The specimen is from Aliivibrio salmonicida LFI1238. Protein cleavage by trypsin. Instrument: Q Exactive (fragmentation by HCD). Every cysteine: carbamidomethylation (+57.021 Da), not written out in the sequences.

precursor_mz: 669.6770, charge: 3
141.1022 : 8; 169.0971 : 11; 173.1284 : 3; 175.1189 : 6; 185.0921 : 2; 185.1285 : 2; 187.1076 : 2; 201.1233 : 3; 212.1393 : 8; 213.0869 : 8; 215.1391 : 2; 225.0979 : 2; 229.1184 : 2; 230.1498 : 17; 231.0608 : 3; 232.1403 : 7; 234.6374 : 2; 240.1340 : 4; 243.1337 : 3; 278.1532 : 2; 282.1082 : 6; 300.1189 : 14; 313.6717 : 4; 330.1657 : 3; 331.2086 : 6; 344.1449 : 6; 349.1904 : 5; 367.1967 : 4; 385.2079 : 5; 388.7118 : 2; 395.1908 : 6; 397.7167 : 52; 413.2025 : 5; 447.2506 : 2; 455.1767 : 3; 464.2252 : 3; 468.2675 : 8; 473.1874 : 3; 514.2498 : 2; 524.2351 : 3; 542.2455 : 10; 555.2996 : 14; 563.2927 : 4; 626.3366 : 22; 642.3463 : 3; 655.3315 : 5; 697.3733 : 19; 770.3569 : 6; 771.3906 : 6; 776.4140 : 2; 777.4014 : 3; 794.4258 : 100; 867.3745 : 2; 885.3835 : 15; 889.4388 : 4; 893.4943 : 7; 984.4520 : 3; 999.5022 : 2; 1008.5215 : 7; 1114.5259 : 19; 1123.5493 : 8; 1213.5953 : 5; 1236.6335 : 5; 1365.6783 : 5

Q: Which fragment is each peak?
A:
y1	175.1189
y2	232.1403
y3	331.2086
y4	468.2675
y4²⁺	234.6374
y5	555.2996
y5²⁺	278.1532
y6	626.3366
y6²⁺	313.6717
y7	697.3733
y7²⁺	349.1904
y8	794.4258
y8²⁺	397.7167
y9	893.4943
y9²⁺	447.2506
y10	1008.5215
y11	1123.5493
y12	1236.6335
y13	1365.6783
y17²⁺	889.4388
b2	230.1498
b6	642.3463
b7	771.3906
b9	999.5022
b10	1114.5259
b11	1213.5953
y8-H2O	776.4140
y8-NH3	777.4014
y8-H2O²⁺	388.7118
b2-H2O	212.1393
internal PA-CO	141.1022
internal PA	169.0971
internal SI-CO	173.1284
internal PD-CO	185.0921
internal SI	201.1233
internal PD	213.0869
internal IE-CO	215.1391
internal SH	225.0979
internal LD	229.1184
internal DD	231.0608
internal PAA	240.1340
internal IE	243.1337
internal PDS-H2O	282.1082
internal PDS	300.1189
internal SIE	330.1657
internal LDD	344.1449
internal PDSI	413.2025
internal PAASH	464.2252
internal ELDD	473.1874
internal PDSIE	542.2455
internal PAASHV	563.2927
internal PDSIEL	655.3315

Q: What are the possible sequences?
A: TKPDSIELDDVPAASHVGR (very high)

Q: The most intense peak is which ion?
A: Assignment for m/z 794.4258: y8, i.e. the last 8 residues (PAASHVGR), charge 1+.